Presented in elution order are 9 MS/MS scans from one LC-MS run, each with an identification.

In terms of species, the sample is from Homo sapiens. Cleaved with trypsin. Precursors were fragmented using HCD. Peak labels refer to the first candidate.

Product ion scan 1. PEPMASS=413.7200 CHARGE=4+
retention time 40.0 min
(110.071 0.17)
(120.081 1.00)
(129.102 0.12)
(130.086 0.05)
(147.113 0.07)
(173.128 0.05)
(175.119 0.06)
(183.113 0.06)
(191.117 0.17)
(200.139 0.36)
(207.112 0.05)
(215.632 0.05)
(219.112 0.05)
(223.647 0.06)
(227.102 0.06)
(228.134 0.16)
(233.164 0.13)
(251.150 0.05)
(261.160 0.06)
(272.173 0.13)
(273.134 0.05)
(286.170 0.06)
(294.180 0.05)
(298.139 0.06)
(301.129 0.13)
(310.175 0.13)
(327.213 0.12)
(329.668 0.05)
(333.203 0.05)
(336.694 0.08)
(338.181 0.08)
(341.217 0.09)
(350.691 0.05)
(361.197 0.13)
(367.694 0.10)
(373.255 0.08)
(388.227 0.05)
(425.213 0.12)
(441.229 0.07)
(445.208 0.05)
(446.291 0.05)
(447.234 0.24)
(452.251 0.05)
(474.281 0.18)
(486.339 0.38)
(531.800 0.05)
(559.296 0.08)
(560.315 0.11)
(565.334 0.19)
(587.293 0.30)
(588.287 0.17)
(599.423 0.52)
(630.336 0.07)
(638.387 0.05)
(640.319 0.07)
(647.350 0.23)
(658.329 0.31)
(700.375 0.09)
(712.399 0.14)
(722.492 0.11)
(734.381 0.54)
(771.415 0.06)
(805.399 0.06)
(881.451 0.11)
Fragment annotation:
110.071  H immonium
120.081  F immonium
129.102  y1-H2O
130.086  y1-NH3
147.113  y1
191.117  AF-CO internal
219.112  AF internal
227.102  PE internal
251.150  IH internal
273.134  HY-CO internal
286.170  b5(2+)
298.139  PEA internal
301.129  HY internal
310.175  y2
327.213  b3
338.181  SIH internal
350.691  b6(2+)
361.197  GRF internal
367.694  y6(2+)
425.213  SSIH internal
441.229  y7(2+)
445.208  FPEA internal
447.234  y3
474.281  b4
560.315  y4
647.350  y5
700.375  b6
734.381  y6
771.415  b7
881.451  y7
Proposed sequence: LGRFPEAFSSIHYK [0.99]
Theoretical neutral mass: 1650.8518 Da
Bond coverage: 11 of 13
Precursor neutral mass: 1650.851 Da

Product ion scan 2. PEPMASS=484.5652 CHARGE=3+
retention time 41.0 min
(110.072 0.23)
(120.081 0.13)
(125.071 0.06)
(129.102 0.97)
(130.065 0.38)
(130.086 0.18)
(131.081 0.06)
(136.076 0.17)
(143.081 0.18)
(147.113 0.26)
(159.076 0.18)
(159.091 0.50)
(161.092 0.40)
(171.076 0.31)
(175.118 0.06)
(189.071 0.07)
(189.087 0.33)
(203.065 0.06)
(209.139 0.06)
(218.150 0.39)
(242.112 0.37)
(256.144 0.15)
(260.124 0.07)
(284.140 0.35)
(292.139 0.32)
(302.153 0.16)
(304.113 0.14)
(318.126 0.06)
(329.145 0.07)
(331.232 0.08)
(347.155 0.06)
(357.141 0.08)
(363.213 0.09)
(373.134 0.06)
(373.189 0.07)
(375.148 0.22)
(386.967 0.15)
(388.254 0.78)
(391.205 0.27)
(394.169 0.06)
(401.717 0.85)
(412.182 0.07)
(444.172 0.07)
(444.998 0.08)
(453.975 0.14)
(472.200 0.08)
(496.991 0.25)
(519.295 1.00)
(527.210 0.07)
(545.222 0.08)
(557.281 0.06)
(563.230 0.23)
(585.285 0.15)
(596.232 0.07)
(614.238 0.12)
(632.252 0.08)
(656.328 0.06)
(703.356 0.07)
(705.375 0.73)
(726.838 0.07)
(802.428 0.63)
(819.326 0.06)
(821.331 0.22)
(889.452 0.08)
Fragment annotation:
129.102  y1-H2O
130.086  y1-NH3
131.081  SA-CO internal
147.113  y1
159.076  SA internal
159.091  W immonium
161.092  a2
171.076  b2-H2O
189.071  MG internal
189.087  b2
203.065  DS internal
218.150  y2
242.112  b3-H2O
256.144  PW-CO internal
260.124  b3
284.140  PW internal
302.153  MGL internal
304.113  STD internal
318.126  WM internal
329.145  b4-H2O
331.232  y3
347.155  b4
373.189  MGLA internal
375.148  WMG internal
388.254  y4
401.717  y7(2+)
472.200  PWMG internal
519.295  y5
545.222  b6-H2O
563.230  b6
585.285  PWMGL internal
632.252  b7-H2O
705.375  y6
802.428  y7
889.452  y8
Proposed sequence: TSASTDSPWMGLAK [0.99]
Theoretical neutral mass: 1450.6762 Da
Bond coverage: 11 of 13
Precursor neutral mass: 1450.674 Da

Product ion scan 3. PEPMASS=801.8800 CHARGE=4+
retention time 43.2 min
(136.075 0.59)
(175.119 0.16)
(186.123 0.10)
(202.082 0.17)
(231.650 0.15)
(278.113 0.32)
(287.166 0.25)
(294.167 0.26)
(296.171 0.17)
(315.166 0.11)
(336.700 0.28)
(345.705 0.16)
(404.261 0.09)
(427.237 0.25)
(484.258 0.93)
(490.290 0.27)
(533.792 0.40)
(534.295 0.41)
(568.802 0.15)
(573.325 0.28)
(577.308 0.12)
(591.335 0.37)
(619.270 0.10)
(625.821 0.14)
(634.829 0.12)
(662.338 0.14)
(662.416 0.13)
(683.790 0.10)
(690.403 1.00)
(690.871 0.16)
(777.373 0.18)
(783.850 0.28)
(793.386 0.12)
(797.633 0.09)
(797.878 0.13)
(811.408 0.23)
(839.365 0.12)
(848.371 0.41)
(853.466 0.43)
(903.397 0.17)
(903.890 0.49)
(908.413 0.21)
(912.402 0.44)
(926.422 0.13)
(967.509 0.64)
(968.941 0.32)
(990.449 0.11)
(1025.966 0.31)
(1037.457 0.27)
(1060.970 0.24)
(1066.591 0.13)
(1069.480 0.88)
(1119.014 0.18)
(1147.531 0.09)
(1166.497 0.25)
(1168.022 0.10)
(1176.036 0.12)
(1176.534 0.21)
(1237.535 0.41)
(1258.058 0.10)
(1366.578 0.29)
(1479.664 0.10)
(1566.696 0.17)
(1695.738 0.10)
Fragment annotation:
136.075  Y immonium
175.119  y1
202.082  SN internal
278.113  YN internal
287.166  b5-H2O(2+)
294.167  b2
296.171  b5(2+)
315.166  SNL internal
336.700  b6-H2O(2+)
345.705  b6(2+)
404.261  y3
427.237  b7(2+)
484.258  b8(2+)
490.290  b4
533.792  b9(2+)
534.295  b9(2+) iso1
573.325  b5-H2O
577.308  b10(2+)
591.335  b5
619.270  y10(2+)
625.821  b11-NH3(2+)
683.790  y11(2+)
690.403  b6
690.871  b12(2+)
777.373  y6
783.850  y13(2+)
839.365  y14-H2O(2+)
848.371  y14(2+)
853.466  b7
903.397  y15-H2O(2+)
903.890  y15-NH3(2+)
908.413  y7
912.402  y15(2+)
967.509  b8
968.941  y16(2+)
1025.966  y17(2+)
1037.457  y8
1060.970  y18-NH3(2+)
1069.480  y18(2+)
1119.014  y19(2+)
1166.497  y9
1176.036  y20(2+)
1176.534  y20(2+) iso1
1237.535  y10
1366.578  y11
1479.664  y12
1566.696  y13
1695.738  y14
Proposed sequence: RHPVTVYNVSNLQESLEAEEMDEETKR picked at isotope +1 [0.90]
Theoretical neutral mass: 3202.5201 Da
Bond coverage: 21 of 26
Precursor neutral mass: 3203.491 Da (M+1 peak)

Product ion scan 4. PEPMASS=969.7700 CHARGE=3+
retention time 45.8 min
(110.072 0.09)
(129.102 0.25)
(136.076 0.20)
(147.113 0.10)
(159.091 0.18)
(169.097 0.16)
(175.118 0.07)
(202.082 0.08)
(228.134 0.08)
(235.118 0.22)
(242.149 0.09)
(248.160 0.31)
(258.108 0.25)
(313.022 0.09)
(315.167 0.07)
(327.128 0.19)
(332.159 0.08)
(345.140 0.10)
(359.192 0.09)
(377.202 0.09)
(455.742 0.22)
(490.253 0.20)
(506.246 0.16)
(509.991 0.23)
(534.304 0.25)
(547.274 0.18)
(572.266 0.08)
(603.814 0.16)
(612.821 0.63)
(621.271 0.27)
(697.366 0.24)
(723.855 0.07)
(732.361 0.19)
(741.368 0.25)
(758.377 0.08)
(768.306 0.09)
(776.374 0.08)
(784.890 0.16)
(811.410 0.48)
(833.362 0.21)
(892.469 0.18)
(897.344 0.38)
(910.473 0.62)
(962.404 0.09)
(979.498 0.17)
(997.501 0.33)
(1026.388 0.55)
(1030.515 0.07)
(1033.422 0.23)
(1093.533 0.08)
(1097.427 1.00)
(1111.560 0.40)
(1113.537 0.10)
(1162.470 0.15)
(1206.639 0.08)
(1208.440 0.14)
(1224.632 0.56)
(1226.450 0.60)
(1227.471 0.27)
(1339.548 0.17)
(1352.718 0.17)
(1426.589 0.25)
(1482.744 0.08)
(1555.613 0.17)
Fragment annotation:
110.072  H immonium
129.102  y1-H2O
136.076  Y immonium
147.113  y1
202.082  SN internal
228.134  NL internal
235.118  b2
242.149  LQ internal
248.160  y2
258.108  QE internal
315.167  SNL internal
327.128  QES-H2O internal
345.140  QES internal
359.192  y3-H2O
377.202  y3
455.742  b8(2+)
490.253  b9-H2O(2+)
506.246  y4
534.304  b5
547.274  b10-H2O(2+)
603.814  b11-H2O(2+)
612.821  b11(2+)
621.271  y5
697.366  b6
732.361  b13-H2O(2+)
741.368  b13(2+)
768.306  y6
776.374  b14-NH3(2+)
784.890  b14(2+)
811.410  b7
892.469  b8-H2O
897.344  y7
910.473  b8
979.498  b9-H2O
997.501  b9
1026.388  y8
1093.533  b10-H2O
1097.427  y9
1111.560  b10
1162.470  y10-CH4SO
1206.639  b11-H2O
1224.632  b11
1339.548  y11
1426.589  y12
1555.613  y13
Proposed sequence: HPVTVYNVSNLQESLEAEEM[Oxidation]DEETK [0.90]
Theoretical neutral mass: 2906.3128 Da
Bond coverage: 20 of 24
Precursor neutral mass: 2906.288 Da

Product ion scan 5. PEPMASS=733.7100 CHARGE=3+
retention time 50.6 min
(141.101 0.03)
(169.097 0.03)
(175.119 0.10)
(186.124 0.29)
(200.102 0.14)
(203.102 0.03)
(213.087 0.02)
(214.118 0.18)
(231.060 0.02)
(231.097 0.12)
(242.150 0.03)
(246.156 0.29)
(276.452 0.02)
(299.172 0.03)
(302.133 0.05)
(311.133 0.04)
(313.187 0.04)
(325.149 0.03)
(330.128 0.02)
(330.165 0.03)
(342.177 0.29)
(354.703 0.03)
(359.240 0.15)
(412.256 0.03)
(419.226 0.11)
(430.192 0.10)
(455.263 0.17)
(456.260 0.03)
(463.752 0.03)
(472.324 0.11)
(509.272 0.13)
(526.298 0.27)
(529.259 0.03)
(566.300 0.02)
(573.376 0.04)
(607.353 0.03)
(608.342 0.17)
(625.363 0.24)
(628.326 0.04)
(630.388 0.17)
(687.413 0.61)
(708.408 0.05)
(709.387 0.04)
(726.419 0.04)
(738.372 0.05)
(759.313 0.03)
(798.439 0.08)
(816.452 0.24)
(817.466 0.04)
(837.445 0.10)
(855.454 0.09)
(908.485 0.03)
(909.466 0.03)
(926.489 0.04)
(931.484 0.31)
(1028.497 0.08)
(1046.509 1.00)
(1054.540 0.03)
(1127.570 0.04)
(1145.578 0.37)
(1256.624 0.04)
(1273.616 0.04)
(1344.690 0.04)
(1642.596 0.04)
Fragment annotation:
175.119  y1
186.124  a2
200.102  AQ internal
203.102  TE-CO internal
213.087  TE-H2O internal
214.118  b2
231.060  DD internal
231.097  TE internal
242.150  QL internal
246.156  y2
299.172  AQV internal
302.133  TEA internal
313.187  QLA internal
325.149  b3-NH3
330.128  VDD internal
330.165  VTE internal
342.177  b3
359.240  y3
412.256  VQLA internal
430.192  TEAQ internal
455.263  b4
472.324  y4
509.272  b5-NH3
526.298  b5
573.376  y5
607.353  b6-H2O
608.342  b6-NH3
625.363  b6
630.388  y6
687.413  y7
708.408  b7-H2O
709.387  b7-NH3
726.419  b7
798.439  y8-H2O
816.452  y8
837.445  b8-H2O
855.454  b8
908.485  b9-H2O
909.466  b9-NH3
926.489  b9
931.484  y9
1028.497  y10-H2O
1046.509  y10
1054.540  b10
1127.570  y11-H2O
1145.578  y11
1256.624  y12-NH3
1344.690  y13
Proposed sequence: NVQLAVTEAQVDDEGGTLIAR [0.99]
Theoretical neutral mass: 2198.1179 Da
Bond coverage: 19 of 20
Precursor neutral mass: 2198.108 Da

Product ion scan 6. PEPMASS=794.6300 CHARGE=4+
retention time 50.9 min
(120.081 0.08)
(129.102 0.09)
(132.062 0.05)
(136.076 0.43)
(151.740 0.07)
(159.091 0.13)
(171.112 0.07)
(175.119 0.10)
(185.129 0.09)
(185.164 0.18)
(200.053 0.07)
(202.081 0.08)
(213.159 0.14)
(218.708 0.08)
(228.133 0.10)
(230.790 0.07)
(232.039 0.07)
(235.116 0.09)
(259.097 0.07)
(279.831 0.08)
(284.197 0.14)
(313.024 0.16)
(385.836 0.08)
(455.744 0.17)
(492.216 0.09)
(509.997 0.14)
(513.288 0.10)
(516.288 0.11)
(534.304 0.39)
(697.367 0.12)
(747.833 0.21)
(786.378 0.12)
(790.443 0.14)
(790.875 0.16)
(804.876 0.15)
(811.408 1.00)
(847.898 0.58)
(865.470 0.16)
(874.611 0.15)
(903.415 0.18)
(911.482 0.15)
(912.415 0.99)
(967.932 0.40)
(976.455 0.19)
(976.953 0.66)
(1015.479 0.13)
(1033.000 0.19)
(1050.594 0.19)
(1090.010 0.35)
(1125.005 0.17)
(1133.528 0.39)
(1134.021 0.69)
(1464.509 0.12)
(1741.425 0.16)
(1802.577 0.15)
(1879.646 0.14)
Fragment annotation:
129.102  y1-H2O
136.076  Y immonium
202.081  SN internal
228.133  NL internal
235.116  b2
455.744  b8(2+)
516.288  b5-H2O
534.304  b5
697.367  b6
747.833  y12(2+)
790.443  y6
811.408  b7
847.898  y14(2+)
903.415  y15-H2O(2+)
912.415  y15(2+)
967.932  y16-NH3(2+)
976.455  y16(2+)
1033.000  y17(2+)
1090.010  y18(2+)
1125.005  y19-NH3(2+)
1133.528  y19(2+)
1134.021  y19(2+) iso1
Proposed sequence: HPVTVYNVSNLQESLEAEEMDEETKRK [0.90]
Theoretical neutral mass: 3174.5139 Da
Bond coverage: 12 of 26
Precursor neutral mass: 3174.491 Da

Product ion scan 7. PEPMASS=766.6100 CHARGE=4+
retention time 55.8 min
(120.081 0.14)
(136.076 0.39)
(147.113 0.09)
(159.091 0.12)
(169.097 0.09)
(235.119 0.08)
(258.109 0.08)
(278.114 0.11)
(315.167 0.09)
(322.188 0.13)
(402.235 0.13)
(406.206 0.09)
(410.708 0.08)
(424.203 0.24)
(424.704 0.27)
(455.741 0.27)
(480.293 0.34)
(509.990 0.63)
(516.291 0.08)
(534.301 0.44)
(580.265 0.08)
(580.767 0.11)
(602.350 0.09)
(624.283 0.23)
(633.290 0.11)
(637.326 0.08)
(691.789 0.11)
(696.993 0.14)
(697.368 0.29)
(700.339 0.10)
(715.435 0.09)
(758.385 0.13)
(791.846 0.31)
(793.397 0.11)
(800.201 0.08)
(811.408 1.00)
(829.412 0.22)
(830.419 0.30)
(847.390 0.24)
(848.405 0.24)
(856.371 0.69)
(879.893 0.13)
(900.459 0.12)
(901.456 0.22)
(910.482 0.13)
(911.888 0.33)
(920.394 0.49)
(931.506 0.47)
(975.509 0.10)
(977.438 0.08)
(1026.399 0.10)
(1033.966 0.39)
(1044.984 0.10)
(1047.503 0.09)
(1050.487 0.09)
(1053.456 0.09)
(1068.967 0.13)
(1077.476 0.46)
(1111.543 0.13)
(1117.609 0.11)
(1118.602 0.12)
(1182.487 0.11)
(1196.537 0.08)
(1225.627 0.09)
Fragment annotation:
136.076  Y immonium
235.119  b2
258.109  QE internal
278.114  YN internal
315.167  SNL internal
406.206  b7(2+)
455.741  b8(2+)
516.291  b5-H2O
534.301  b5
691.789  y11(2+)
697.368  b6
791.846  y13(2+)
793.397  b7-H2O
811.408  b7
856.371  y14(2+)
910.482  b8
911.888  y15-NH3(2+)
920.394  y15(2+)
1033.966  y17(2+)
1053.456  y8
1068.967  y18-NH3(2+)
1077.476  y18(2+)
1111.543  b10
1182.487  y9
Proposed sequence: HPVTVYNVSNLQESLEAEEM[Oxidation]DEETKR [0.99]
Theoretical neutral mass: 3062.4139 Da
Bond coverage: 13 of 25
Precursor neutral mass: 3062.411 Da

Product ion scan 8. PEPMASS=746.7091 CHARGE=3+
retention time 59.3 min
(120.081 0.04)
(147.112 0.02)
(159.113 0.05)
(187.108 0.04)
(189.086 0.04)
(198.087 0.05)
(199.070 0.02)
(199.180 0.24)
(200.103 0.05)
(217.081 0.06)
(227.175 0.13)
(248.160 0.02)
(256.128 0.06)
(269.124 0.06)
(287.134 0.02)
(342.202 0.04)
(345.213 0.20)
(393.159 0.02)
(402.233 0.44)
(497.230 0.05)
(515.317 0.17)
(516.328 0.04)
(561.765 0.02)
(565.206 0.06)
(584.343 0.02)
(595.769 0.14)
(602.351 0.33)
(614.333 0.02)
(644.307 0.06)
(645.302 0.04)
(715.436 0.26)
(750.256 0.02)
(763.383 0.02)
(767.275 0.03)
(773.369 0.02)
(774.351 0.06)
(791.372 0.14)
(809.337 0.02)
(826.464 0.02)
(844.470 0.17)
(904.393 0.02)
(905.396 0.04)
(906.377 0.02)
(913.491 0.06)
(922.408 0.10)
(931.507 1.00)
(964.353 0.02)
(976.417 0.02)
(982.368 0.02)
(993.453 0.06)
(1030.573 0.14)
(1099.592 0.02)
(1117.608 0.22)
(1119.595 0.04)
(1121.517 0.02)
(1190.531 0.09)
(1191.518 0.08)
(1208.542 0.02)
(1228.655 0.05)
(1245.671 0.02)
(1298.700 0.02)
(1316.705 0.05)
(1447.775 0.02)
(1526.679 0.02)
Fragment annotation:
120.081  F immonium
147.112  y1
159.113  SV-CO internal
187.108  SV internal
189.086  SE-CO internal
199.070  SE-H2O internal
199.180  a2
200.103  AQ internal
217.081  SE internal
227.175  b2
248.160  y2
256.128  GPT internal
269.124  AQS-H2O internal
287.134  AQS internal
342.202  b3
345.213  y3
393.159  MNF internal
402.233  y4
515.317  y5
584.343  y6-H2O
602.351  y6
614.333  y12-H2O(2+)
644.307  b6
715.436  y7
763.383  a7
773.369  b7-H2O
774.351  b7-NH3
791.372  b7
826.464  y8-H2O
844.470  y8
904.393  b8-H2O
905.396  b8-NH3
913.491  y9-H2O
922.408  b8
931.507  y9
976.417  b9-NH3
993.453  b9
1030.573  y10
1099.592  y11-H2O
1117.608  y11
1121.517  b10
1190.531  b11-H2O
1191.518  b11-NH3
1208.542  b11
1228.655  y12-NH3
1245.671  y12
1298.700  y13-H2O
1316.705  y13
Proposed sequence: LLDGMNFMAQSVSELSLGPTK [0.99]
Theoretical neutral mass: 2237.1072 Da
Bond coverage: 17 of 20
Precursor neutral mass: 2237.105 Da

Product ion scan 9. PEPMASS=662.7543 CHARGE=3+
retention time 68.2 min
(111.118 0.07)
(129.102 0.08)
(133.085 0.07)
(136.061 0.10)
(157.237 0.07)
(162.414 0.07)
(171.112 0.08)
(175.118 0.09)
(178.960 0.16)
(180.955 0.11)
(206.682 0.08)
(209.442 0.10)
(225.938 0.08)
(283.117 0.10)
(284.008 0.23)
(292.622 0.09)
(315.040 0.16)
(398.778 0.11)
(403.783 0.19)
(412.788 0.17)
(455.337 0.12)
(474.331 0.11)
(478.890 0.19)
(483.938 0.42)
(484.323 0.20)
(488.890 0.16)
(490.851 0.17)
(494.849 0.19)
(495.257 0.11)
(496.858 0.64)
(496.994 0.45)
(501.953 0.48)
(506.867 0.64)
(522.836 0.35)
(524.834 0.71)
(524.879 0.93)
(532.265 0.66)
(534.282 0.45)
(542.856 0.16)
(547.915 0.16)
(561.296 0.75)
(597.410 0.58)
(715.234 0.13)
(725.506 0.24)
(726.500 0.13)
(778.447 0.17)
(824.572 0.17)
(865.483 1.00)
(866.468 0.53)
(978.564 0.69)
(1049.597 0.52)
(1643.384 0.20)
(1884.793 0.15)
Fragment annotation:
175.118  y1
403.783  b7-H2O(2+)
412.788  b7(2+)
484.323  b4
597.410  b5
725.506  b6
778.447  y6
824.572  b7
865.483  y7
978.564  y8
1049.597  y9
Proposed sequence: TRLLLKVLAISDLVIYR [0.99]
Theoretical neutral mass: 1985.2401 Da
Bond coverage: 9 of 16
Precursor neutral mass: 1985.241 Da